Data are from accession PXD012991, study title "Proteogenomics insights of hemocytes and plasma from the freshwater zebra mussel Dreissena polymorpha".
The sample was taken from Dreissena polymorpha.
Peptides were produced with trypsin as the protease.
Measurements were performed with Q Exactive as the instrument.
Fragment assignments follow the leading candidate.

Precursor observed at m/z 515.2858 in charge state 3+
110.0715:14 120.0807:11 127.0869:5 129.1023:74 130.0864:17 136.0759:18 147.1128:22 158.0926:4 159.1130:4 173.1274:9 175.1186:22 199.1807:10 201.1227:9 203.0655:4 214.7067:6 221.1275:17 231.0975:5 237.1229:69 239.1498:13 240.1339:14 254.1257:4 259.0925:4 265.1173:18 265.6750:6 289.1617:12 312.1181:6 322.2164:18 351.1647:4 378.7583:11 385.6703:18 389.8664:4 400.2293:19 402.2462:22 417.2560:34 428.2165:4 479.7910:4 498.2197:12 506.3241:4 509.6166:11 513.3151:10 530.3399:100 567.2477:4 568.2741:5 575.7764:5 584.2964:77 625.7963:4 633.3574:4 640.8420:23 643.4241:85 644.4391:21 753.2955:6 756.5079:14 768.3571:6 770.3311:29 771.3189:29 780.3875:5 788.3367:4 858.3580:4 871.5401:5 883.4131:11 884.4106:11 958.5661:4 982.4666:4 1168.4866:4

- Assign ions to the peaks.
  147.1128: y1 +K | 417.2560: y3 +NR | 530.3399: y4 +L | 265.6750: y4 2+ | 643.4241: y5 +L | 322.2164: y5 2+ | 756.5079: y6 +I | 378.7583: y6 2+ | 871.5401: y7 +D | 958.5661: y8 +S | 479.7910: y8 2+ | 788.3367: b7 | 129.1023: y1-H2O | 130.0864: y1-NH3 | 400.2293: y3-NH3 | 513.3151: y4-NH3 | 239.1498: b2-H2O | 240.1339: b2-NH3 | 120.0807: b2-H2O 2+ | 498.2197: b4-NH3 | 568.2741: b5-H2O | 770.3311: b7-H2O | 771.3189: b7-NH3 | 385.6703: b7-H2O 2+ | 883.4131: b8-H2O | 203.0655: SD internal | 231.0975: EE-CO internal | 259.0925: EE internal | 884.4106: b8-H2O iso1

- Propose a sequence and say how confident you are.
  1. QKEEASDILLNRK, 99%

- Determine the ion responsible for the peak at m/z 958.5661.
  The ion y8 gives the peak at m/z 958.5661; it corresponds to the last 8 residues (SDILLNRK), charge 1+.